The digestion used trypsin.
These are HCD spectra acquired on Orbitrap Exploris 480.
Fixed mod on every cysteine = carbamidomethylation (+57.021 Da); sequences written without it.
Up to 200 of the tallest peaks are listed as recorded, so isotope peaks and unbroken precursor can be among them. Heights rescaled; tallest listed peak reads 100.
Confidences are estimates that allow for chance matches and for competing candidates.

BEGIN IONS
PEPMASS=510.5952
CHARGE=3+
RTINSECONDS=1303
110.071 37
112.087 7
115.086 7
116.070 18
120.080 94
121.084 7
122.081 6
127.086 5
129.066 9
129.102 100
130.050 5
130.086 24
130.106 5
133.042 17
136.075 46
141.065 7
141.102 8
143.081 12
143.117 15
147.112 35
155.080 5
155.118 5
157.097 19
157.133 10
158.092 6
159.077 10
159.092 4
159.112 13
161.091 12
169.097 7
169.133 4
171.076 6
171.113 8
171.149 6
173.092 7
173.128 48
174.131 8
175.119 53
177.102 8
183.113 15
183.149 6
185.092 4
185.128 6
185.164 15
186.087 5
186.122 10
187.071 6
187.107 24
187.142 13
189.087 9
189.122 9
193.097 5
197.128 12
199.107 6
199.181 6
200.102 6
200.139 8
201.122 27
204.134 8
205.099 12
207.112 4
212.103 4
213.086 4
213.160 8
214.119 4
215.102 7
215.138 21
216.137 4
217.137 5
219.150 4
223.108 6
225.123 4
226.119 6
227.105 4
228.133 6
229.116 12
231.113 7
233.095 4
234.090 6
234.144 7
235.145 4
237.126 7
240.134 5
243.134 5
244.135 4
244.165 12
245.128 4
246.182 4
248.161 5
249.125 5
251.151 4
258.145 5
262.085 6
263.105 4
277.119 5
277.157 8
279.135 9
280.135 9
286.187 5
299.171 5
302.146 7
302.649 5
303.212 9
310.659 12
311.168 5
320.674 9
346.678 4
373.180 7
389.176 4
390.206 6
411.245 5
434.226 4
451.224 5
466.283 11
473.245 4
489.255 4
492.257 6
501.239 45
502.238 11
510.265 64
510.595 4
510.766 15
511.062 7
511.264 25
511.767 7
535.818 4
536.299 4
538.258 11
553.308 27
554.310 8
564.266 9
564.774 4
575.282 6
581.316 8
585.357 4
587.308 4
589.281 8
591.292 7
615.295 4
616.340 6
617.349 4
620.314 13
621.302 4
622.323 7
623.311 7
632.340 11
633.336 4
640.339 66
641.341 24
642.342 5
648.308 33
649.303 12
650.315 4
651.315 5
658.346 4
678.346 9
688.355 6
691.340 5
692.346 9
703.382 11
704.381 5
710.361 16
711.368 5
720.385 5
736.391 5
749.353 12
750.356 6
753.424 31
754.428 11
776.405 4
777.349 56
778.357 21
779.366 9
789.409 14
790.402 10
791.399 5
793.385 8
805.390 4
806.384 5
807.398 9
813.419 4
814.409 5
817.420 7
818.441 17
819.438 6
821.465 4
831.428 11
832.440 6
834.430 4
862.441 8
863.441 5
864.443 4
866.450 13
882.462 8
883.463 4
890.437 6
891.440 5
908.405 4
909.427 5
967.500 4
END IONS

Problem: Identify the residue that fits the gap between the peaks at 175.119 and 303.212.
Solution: Delta = 128.093; match: lysine (K) (residue mass 128.095).

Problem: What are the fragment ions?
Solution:
120.080  F immonium
640.339  y5
777.349  b6
175.119  y1
136.075  Y immonium
501.239  b4
648.308  b5
753.424  y6
553.308  y4
641.341  y5 M+1
778.357  b6 M+1
620.314  a5
749.353  a6
754.428  y6 M+1
502.238  b4 M+1
320.674  y5^2
303.212  y2
779.366  b6 M+2
277.157  y4^2
882.462  y7
554.310  y4 M+1
862.441  a7
373.180  b3
622.323  y5-18
121.084  F immonium M+1
623.311  y5-17
112.087  R-17 immonium
750.356  a6 M+1
890.437  b7
158.092  y1-17
286.187  y2-17
891.440  b7 M+1
736.391  y6-17
863.441  a7 M+1
642.342  y5 M+2
883.463  y7 M+1
473.245  a4
510.595  precursor^3
389.176  b6^2
864.443  a7 M+2

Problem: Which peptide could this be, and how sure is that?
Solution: SREQFELSSYKR (99%)

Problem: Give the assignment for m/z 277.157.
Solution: m/z 277.157 represents y4^2, namely the last 4 residues (SYKR), charge 2+.

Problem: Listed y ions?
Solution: y1, y2, y4, y5, y6 and y7.

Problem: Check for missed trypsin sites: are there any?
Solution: Cleavage was missed after R2 and K11, for a total of 2.

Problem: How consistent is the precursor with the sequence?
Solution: The theoretical m/z is 510.5951, which gives an error of +0.2 ppm.